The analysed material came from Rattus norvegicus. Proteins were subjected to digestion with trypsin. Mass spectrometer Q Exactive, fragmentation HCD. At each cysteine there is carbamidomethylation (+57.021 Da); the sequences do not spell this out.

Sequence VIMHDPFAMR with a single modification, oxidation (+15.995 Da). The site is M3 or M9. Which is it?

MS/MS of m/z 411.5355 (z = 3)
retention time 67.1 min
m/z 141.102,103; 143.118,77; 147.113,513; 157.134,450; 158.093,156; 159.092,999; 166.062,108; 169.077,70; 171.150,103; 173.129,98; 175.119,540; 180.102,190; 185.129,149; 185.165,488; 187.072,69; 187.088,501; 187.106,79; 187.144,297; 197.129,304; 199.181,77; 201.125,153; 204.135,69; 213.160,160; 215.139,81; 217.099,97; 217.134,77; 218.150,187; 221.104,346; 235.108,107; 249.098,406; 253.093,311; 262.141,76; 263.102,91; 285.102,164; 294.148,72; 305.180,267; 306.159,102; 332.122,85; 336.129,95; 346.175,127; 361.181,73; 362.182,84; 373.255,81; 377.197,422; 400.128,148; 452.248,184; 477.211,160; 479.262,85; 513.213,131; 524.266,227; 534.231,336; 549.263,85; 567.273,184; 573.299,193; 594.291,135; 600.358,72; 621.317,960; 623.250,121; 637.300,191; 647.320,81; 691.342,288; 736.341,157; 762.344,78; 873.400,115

y3 at 377.197, y4 at 524.266 and y5 at 621.317 will fit M3 but will not fit M9. Result: site M3, VIM[Oxidation]HDPFAMR.

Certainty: 0.99
Assigned peaks:
175.119 → y1
306.159 → y2
377.197 → y3
524.266 → y4
621.317 → y5
736.341 → y6
873.400 → y7
567.273 → y9(2+)
213.160 → b2
158.093 → y1-17
185.165 → a2
400.128 → M[Oxidation]HD internal
513.213 → IM[Oxidation]HD internal